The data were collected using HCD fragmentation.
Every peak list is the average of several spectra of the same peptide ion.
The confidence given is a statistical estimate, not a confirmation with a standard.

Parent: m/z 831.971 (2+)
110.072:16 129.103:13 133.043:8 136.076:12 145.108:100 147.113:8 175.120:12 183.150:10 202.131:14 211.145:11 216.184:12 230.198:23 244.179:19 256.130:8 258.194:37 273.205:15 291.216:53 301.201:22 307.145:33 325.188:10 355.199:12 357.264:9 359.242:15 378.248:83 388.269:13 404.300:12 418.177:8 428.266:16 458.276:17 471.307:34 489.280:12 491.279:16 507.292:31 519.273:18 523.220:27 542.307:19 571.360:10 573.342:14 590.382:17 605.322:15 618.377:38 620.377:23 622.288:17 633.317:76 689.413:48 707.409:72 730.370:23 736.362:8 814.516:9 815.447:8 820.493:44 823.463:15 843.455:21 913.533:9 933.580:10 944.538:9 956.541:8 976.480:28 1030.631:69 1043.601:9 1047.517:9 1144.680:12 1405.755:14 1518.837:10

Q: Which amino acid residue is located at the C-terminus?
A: Lysine, K.

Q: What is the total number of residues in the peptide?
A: A total of 12 residues.

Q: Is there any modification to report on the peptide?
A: Yes, this peptide carries an iTRAQ 4-plex tag on the N-terminus, carbamidomethylation on C3 and an iTRAQ 4-plex tag on K12.

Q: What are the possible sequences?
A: [+144.1021]-ITC[+57.0215]NPIISLESK[+144.1021]
Probability correct: 0.99

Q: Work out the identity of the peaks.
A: 145.108 is intact tag | 378.248 is y2 | 633.317 is b4 | 707.409 is y5 | 1030.631 is y8 | 291.216 is y1 | 820.493 is y6 | 258.194 is b1 | 507.292 is y3 | 230.198 is a1 | 730.370 is b5 | 620.377 is y4 | 843.455 is b6 | 519.273 is b3 | 491.279 is a3 | 359.242 is b2 | 605.322 is a4 | 823.463 is parent-NH3(2+) | 273.205 is y1-H2O | 1405.755 is y11 | 489.280 is y3-H2O | 1144.680 is y9 | 211.145 is internal PI | 183.150 is internal PI-CO | 325.188 is internal NPI | 933.580 is y7 | 956.541 is b7 | 133.043 is imm(C(cam))

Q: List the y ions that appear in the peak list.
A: y1, y2, y3, y4, y5, y6, y7, y8, y9 and y11.

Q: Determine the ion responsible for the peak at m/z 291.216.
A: m/z 291.216 represents y1, namely the last residue (K), charge 1+.

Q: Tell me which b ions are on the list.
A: b1, b2, b3, b4, b5, b6 and b7.